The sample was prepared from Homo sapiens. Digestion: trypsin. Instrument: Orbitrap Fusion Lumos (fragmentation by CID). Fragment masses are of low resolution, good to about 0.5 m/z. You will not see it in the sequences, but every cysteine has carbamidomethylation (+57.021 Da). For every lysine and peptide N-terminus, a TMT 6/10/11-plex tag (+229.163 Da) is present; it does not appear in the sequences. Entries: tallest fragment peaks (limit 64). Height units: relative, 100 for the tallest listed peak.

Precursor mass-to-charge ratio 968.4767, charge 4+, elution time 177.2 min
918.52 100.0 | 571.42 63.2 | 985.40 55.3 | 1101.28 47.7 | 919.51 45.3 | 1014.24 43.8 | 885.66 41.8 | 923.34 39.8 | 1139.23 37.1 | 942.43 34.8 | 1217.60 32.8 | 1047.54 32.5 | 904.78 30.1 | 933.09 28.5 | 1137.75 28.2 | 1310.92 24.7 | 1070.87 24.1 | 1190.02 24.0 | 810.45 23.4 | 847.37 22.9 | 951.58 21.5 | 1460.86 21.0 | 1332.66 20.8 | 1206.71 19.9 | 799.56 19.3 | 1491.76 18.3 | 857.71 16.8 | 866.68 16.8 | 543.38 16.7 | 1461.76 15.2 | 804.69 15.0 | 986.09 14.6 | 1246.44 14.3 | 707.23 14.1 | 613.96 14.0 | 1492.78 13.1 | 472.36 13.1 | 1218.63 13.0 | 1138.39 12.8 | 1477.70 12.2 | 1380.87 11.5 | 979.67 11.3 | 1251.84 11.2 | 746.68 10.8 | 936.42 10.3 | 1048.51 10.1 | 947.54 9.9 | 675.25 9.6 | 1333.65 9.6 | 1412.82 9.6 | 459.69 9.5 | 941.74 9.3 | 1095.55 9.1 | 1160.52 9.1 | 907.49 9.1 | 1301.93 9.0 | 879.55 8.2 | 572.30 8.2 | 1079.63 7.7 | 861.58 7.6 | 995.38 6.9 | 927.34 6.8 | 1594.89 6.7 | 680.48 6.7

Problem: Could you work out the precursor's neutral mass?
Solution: Evaluating 4 × (m/z − 1.00728) gives 3869.878 Da.

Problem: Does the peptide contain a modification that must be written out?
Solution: None to report.

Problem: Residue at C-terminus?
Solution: R (arginine).

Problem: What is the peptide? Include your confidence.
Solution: QNVPPWGSGVELTHLGSWVHQDGLEPCQEQTR 99%

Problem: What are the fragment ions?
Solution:
ion	m/z
b2	472.36
a3	543.38
b3	571.42
b3+i	572.30
y13²⁺	799.56
b20³⁺	804.69
b21³⁺	847.37
b14²⁺	866.68
b22³⁺	885.66
b23³⁺	904.78
y23³⁺	907.49
y7	918.52
y7+i	919.51
b15²⁺	923.34
b6 or b16²⁺	951.58
y16²⁺ or b25³⁺	985.40
b17²⁺	995.38
y17²⁺	1014.24
y8	1047.54
y8+i	1048.51
b8	1095.55
y29³⁺	1101.28
b19²⁺	1137.75
y19²⁺	1139.23
y9	1160.52
y20²⁺	1190.02
y10	1217.60
y10+i	1218.63
y21²⁺	1246.44
b10	1251.84
y22²⁺	1310.92
y11	1332.66
y11+i	1333.65
b11	1380.87
b24²⁺	1412.82
y26²⁺	1460.86
b25²⁺	1477.70
b13	1594.89

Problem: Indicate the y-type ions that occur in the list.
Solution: y7, y8, y9, y10, y11, y13, y17, y19, y20, y21, y22, y23, y26 and y29.

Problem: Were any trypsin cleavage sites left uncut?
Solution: No site was missed.